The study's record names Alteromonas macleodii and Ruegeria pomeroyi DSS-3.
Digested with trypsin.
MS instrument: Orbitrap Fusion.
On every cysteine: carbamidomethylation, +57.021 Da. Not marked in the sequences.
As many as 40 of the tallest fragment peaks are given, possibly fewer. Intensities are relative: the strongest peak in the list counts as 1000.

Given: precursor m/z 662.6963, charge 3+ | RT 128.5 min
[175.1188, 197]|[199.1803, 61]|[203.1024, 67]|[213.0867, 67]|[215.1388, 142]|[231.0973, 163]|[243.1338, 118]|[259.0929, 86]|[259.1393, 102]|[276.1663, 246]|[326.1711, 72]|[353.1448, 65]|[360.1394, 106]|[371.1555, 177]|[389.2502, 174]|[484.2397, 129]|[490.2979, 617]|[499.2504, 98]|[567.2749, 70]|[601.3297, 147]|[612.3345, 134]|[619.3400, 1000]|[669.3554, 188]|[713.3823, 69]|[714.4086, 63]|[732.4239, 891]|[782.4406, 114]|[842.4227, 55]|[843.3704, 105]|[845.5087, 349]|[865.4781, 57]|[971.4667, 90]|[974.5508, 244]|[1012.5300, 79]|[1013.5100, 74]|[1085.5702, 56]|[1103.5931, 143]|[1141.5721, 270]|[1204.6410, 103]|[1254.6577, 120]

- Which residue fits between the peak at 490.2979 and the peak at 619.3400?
  A gap of 129.0421 fits glutamate (E), residue mass 129.0426.

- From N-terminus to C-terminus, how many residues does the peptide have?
  Length: 18 residues.

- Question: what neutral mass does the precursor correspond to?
  1985.067 Da, the result of (m/z minus 1.00728) times 3.

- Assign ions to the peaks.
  {"y1 +R": 175.1188, "y2 +T": 276.1663, "y3 +L": 389.2502, "y4 +T": 490.2979, "y5 +E": 619.3400, "y6 +L": 732.4239, "y7 +L": 845.5087, "y8 +E": 974.5508, "y9 +E": 1103.5931, "y10 +T": 1204.6410, "b7": 669.3554, "b8 +I": 782.4406, "b10 +TE": 1012.5300, "b11 +E": 1141.5721, "b12 +L": 1254.6577, "y2-NH3": 259.1393, "y5-H2O": 601.3297, "y6-H2O": 714.4086, "b9-H2O": 865.4781, "int. TE-CO": 203.1024, "int. TE-H2O": 213.0867, "int. IT": 215.1388, "int. TE": 231.0973, "int. EI": 243.1338, "int. EE": 259.0929, "int. TEE": 360.1394, "int. PGSE": 371.1555, "int. PGSEI": 484.2397}

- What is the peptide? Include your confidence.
  1) GIKPGSEITEELLETLTR (almost certain, 99%)

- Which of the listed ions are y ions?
  y1, y2, y3, y4, y5, y6, y7, y8, y9 and y10.